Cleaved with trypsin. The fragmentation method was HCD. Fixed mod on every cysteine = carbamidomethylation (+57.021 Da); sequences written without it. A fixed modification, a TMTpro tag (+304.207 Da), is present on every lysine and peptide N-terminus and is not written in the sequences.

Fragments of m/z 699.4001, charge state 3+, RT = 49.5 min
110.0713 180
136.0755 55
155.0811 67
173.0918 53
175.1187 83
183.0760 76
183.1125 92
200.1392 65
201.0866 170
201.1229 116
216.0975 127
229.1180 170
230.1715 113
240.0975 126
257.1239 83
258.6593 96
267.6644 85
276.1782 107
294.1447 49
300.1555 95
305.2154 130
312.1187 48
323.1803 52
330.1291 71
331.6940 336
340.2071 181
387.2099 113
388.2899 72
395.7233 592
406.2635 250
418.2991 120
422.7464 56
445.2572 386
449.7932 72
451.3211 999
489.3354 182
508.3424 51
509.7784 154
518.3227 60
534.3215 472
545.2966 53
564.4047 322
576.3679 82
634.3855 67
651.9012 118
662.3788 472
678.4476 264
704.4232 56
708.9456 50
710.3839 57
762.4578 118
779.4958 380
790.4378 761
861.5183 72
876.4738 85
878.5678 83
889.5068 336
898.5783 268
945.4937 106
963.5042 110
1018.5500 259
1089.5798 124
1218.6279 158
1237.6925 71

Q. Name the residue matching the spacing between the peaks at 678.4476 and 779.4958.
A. The residue matching the gap of 101.0482 is threonine (T), residue mass 101.0477.

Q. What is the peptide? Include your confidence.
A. TQQQVEAEVTNIK
Certainty: secure

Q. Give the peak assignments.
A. 451.3211 (y1); 564.4047 (y2); 678.4476 (y3); 779.4958 (y4); 878.5678 (y5); 406.2635 (b1); 534.3215 (b2); 662.3788 (b3); 790.4378 (b4); 889.5068 (b5); 1018.5500 (b6); 1089.5798 (b7); 1218.6279 (b8); 634.3855 (a3); 861.5183 (a5); 173.0918 (int EA-CO); 183.0760 (int EA-H2O); 183.1125 (int VT-H2O); 201.0866 (int EA); 201.1229 (int VT); 216.0975 (int TN); 229.1180 (int VE); 257.1239 (int QQ); 300.1555 (int VEA); 312.1187 (int EAE-H2O); 330.1291 (int EAE); 305.2154 (intact tag)

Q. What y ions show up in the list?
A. y1, y2, y3, y4 and y5.

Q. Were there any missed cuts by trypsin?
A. The peptide contains none.